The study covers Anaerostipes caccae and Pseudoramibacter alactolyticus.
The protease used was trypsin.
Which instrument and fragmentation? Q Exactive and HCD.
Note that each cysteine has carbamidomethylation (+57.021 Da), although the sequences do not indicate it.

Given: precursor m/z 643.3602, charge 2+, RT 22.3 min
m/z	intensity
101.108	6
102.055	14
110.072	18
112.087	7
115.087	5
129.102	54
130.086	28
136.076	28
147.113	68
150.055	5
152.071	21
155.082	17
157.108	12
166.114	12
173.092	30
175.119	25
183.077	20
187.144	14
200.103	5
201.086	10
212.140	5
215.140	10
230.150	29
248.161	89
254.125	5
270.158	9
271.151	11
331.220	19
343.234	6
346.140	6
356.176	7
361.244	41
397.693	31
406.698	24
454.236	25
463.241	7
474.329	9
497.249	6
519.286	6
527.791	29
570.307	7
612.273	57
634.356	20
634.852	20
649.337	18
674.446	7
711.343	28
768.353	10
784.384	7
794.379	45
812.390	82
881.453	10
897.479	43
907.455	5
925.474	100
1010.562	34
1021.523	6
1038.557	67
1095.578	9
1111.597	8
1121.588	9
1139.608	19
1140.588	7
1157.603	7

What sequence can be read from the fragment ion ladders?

Precursor m/z 643.3602 at 2+ works out to 1284.706 Da neutral mass.

y series, reading in from the C-terminus, initial value water plus a proton (19.018):
y1 147.113: +128.095 = K
y2 248.161: +101.048 = T
y3 361.244: +113.083 = L/I
y4 474.329: +113.085 = L/I
y6 674.446: +200.117 = maybe L/I + S, or T + V; order not shown
Step from the final y ion to the whole peptide (MH+): 611.27 = a stretch of undetermined residues

b ions: N-terminus first, starting mass one proton (1.007):
b2 271.151: +270.144 = maybe N + R; order not shown
b4 497.249: +226.098 = maybe E + P; order not shown
b5 612.273: +115.024 = D
b6 711.343: +99.070 = V
b7 812.390: +101.047 = T
b8 925.474: +113.084 = L/I
b9 1038.557: +113.083 = L/I
b10 1139.608: +101.051 = T
From the last b ion to the whole peptide (MH+, less water): 128.09 = K

Partial sequence: <270.144><226.098>DVTLLTK. Leu and Ile weigh the same, so both are written L.

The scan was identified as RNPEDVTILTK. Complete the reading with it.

- RN: calculated 270.144, observed 270.144
- PE: calculated 226.095, observed 226.098
Whole peptide: calculated 1284.704 Da, measured 1284.706.

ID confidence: confident
Peak assignments: 101.11 imm(K); 102.06 imm(E); 112.09 imm(R-NH3); 129.10 y_1-H2O; 130.09 y_1-NH3; 147.11 y_1; 187.14 internal TI-CO; 215.14 internal TI; 230.15 y_2-H2O; 248.16 y_2; 254.13 b_2-NH3; 271.15 b_2; 343.23 y_3-H2O; 356.18 b_6++; 361.24 y_3; 397.69 b_7-H2O++; 406.70 b_7++; 454.24 b_8-H2O++; 463.24 b_8++; 474.33 y_4; 497.25 b_4; 570.31 b_10++; 612.27 b_5; 634.36 p-H2O++; 634.85 p-NH3++; 674.45 y_6; 711.34 b_6; 794.38 b_7-H2O; 812.39 b_7; 897.48 a_8; 925.47 b_8; 1010.56 a_9; 1021.52 b_9-NH3; 1038.56 b_9; 1111.60 y_10-H2O; 1121.59 b_10-H2O; 1139.61 b_10